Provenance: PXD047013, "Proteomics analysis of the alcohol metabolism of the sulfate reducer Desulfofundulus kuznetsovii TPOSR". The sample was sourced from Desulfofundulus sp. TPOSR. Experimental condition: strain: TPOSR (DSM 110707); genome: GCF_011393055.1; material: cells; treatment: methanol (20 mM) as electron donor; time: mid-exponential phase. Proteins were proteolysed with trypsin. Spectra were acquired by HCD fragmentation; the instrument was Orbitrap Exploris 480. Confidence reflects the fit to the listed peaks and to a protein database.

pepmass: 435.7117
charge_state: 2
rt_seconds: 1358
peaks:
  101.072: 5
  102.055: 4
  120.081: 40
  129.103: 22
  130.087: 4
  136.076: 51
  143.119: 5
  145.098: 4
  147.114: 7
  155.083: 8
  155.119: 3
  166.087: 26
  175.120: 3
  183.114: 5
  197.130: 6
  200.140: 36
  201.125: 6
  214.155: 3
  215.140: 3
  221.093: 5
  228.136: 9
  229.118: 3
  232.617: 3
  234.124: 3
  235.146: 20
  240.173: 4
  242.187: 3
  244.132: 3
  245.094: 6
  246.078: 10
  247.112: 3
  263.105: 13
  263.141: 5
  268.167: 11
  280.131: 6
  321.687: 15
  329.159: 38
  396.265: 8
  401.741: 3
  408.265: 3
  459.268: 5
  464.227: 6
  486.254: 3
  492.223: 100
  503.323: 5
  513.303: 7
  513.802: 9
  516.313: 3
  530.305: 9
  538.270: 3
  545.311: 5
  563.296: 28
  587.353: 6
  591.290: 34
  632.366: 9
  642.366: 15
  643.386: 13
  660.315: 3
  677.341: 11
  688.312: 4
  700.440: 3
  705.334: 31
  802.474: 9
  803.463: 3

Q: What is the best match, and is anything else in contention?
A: RGDYVNF
Est. probability: 85%

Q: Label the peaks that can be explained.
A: 166.087 [y1]; 280.131 [y2]; 329.159 [b3]; 492.223 [b4]; 591.290 [b5]; 705.334 [b6]; 263.105 [y2-NH3]; 688.312 [b6-NH3]; 464.227 [a4]; 563.296 [a5]; 677.341 [a6]; 235.146 [int. YV-CO]; 263.141 [int. YV]; 120.081 [imm(F)]; 136.076 [imm(Y)]

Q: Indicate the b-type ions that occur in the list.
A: b3, b4, b5 and b6.

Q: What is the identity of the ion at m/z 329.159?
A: m/z 329.159 is due to b3, that is, the first 3 residues (RGD), charge 1+.